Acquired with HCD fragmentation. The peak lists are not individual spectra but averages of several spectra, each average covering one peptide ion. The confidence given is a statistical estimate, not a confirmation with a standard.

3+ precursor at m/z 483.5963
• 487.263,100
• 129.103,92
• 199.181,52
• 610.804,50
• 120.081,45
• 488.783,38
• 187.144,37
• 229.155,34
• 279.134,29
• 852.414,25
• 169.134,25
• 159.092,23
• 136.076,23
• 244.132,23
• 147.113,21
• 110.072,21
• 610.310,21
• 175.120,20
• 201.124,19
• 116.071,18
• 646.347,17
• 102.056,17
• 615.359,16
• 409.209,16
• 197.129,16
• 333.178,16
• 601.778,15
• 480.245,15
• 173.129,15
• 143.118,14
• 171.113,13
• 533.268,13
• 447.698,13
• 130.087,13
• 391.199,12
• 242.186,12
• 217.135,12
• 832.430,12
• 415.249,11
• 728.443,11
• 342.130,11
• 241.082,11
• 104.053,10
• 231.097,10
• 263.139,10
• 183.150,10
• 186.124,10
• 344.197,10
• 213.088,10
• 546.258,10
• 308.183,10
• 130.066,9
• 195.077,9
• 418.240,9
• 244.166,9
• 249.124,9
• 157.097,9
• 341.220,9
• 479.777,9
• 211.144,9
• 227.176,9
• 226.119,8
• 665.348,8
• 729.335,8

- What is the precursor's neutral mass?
  1447.767 Da = 3 × (m/z − 1.00728).

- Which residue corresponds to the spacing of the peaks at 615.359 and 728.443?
  Gap of 113.084 observed, consistent with residue mass 113.084 for leucine or isoleucine (L/I).

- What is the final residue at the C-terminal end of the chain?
  Arginine, R.

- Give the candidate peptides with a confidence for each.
  1) EETIFTLKPGTGR 99%

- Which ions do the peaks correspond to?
  487.263 (y5+), 120.081 (Imm-F), 488.783 (y9++), 244.132 (y5++), 175.120 (y1+), 102.056 (a1+), 615.359 (y6+), 415.249 (y8++), 728.443 (y7+), 342.130 (b3-H2O+), 241.082 (b2-H2O+), 231.097 (a2+), 308.183 (y6++), 479.777 (y9-H2O++)

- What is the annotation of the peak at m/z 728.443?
  The ion at m/z 728.443 is y7+, corresponding to the last 7 residues (LKPGTGR), charge 1+.

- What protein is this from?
  Endolytic murein transglycosylase (mltG, P28306), residues 38 to 50.